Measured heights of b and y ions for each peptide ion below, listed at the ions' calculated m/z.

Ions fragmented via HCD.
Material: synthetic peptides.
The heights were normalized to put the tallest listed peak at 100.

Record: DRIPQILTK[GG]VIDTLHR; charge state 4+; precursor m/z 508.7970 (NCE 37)
(610.331;100) b5,(385.219;65) b3,(754.421;65) y6,(853.489;65) y7,(641.337;58) y5
(526.310;40) y4,(723.415;37) b6,(312.178;29) y2,(272.135;24) b2,(175.119;21) y1
(425.262;17) y3,(598.841;17) y9^2+,(548.317;12) y8^2+,(305.669;10) b5^2+,(836.499;10) b7
(696.422;9) b11^2+,(1095.627;7) y8,(655.383;6) y10^2+,(937.547;5) b8,(263.658;4) y4^2+
(482.272;4) b4,(1196.675;4) y9,(241.640;3) b4^2+,(362.211;3) b6^2+,(590.346;3) b9^2+
(156.593;2) y2^2+,(213.135;2) y3^2+,(252.145;2) y6^3+,(321.172;2) y5^2+,(427.248;2) y7^2+
(377.714;1) y6^2+,(399.563;1) y9^3+

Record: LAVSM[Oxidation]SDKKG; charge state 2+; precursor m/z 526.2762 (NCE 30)
(434.216;100) y8^2+,(185.128;89) b2,(768.356;77) y7,(469.734;71) y9^2+,(867.424;65) y8
(332.229;33) y3,(681.324;29) y6,(384.681;24) y7^2+,(488.760;23) b9^2+,(938.461;22) y9
(204.134;16) y2,(720.323;13) b7,(518.264;12) b5,(284.197;11) b3,(534.288;11) y5
(447.256;8) y4

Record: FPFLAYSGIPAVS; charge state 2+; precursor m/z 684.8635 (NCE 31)
(996.519;100) b9,(373.208;91) y4,(883.435;53) b8,(205.118;38) y2,(1164.609;30) b11
(576.318;15) b5,(245.128;11) b2,(739.381;9) b6,(392.197;7) b3,(106.050;6) y1
(505.281;6) b4,(826.413;6) b7,(276.155;3) y3

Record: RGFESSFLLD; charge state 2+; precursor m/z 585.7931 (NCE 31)
(924.457;100) b8,(811.373;72) b7,(247.129;34) y2,(664.305;14) b6,(134.045;3) y1
(406.190;2) b7^2+,(462.732;2) b8^2+,(490.241;2) b4,(1037.542;2) b9,(360.213;1) y3
(577.273;1) b5

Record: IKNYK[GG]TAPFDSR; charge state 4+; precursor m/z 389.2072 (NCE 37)
(262.151;100) y2,(377.178;60) y3,(175.119;29) y1,(524.246;26) y4,(621.299;15) y5
(242.186;6) b2,(356.229;5) b3,(519.293;4) b4,(311.153;3) y5^2+,(344.194;3) b8^3+
(692.336;3) y6,(933.515;2) b7